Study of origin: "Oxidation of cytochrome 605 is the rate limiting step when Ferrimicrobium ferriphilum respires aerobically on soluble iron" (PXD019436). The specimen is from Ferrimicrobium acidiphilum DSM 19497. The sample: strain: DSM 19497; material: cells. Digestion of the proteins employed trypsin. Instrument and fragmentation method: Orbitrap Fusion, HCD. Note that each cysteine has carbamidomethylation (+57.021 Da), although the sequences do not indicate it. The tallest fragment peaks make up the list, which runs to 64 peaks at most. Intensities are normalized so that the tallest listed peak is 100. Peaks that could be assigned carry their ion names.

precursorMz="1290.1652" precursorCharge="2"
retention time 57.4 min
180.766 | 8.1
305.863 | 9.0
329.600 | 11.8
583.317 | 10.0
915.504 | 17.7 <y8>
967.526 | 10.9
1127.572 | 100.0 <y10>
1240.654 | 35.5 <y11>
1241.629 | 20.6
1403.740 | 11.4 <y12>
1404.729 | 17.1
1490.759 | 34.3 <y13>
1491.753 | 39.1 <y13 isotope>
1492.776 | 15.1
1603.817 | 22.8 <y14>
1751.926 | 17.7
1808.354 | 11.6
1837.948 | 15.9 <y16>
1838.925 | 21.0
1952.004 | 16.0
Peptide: GIEESILSFLSYLPDSTNELPVR
Chance of being right: 0.90
Modifications: none; Error: -0.3 ppm; Explained intensity: 62%; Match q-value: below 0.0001; From protein: Putative propionyl-CoA carboxylase beta chain 5 (accD51, A0A0D8FYL5); Neutral mass: 2578.316 Da; Residues the ladder does not order: G1-L7, S8-F9, P14-D15, S16-R23